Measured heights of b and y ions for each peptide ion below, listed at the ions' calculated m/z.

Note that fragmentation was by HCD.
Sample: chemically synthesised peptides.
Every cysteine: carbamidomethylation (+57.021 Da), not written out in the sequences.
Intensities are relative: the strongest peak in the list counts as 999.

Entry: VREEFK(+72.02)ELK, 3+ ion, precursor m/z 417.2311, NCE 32
• 128.592 — 15 = b2++
• 130.602 — 12 = y2++
• 147.113 — 999 = y1
• 193.113 — 20 = b3++
• 256.177 — 101 = b2
• 257.635 — 13 = b4++
• 260.197 — 400 = y2
• 295.181 — 122 = y4++
• 331.169 — 29 = b5++
• 368.716 — 69 = y5++
• 385.219 — 95 = b3
• 389.239 — 172 = y3
• 431.227 — 13 = b6++
• 514.262 — 456 = b4
• 552.290 — 81 = b8++
• 575.809 — 184 = y8++
• 589.356 — 699 = y4
• 661.330 — 181 = b5
• 736.424 — 185 = y5
• 861.446 — 7 = b6
• 990.489 — 46 = b7
• 994.509 — 3 = y7

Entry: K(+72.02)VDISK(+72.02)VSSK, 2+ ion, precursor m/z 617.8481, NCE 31
• 147.113 — 215 = y1
• 234.145 — 73 = y2
• 300.192 — 345 = b2
• 321.177 — 203 = y3
• 415.219 — 474 = b3
• 420.245 — 45 = y4
• 528.303 — 28 = b4
• 615.335 — 141 = b5
• 620.361 — 265 = y5
• 707.393 — 295 = y6
• 815.451 — 3 = b6
• 820.477 — 200 = y7
• 914.519 — 25 = b7
• 935.504 — 999 = y8
• 1001.551 — 3 = b8
• 1034.573 — 159 = y9

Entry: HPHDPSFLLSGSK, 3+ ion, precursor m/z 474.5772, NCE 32
• 147.113 — 242 = y1
• 186.593 — 27 = b3++
• 189.603 — 3 = y4++
• 234.145 — 61 = y2
• 235.119 — 137 = b2
• 244.106 — 65 = b4++
• 291.166 — 27 = y3
• 292.632 — 52 = b5++
• 302.687 — 3 = y6++
• 336.148 — 59 = b6++
• 372.178 — 9 = b3
• 376.221 — 4 = y7++
• 378.198 — 165 = y4
• 409.683 — 32 = b7++
• 466.225 — 51 = b8++
• 487.205 — 52 = b4
• 491.282 — 169 = y5
• 566.283 — 2 = b10++
• 584.258 — 13 = b5
• 604.366 — 999 = y6
• 638.309 — 26 = b12++
• 671.290 — 49 = b6
• 751.435 — 92 = y7
• 818.358 — 68 = b7
• 838.467 — 45 = y8
• 931.442 — 7 = b8
• 935.520 — 8 = y9
• 1050.547 — 12 = y10
• 1187.605 — 2 = y11

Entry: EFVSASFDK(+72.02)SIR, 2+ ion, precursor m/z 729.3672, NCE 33
• 175.119 — 999 = y1
• 277.118 — 61 = b2
• 288.203 — 64 = y2
• 419.227 — 29 = y6++
• 575.351 — 40 = y4
• 690.378 — 29 = y5
• 837.446 — 29 = y6
• 924.479 — 87 = y7
• 995.516 — 85 = y8
• 1082.548 — 125 = y9
• 1181.616 — 24 = y10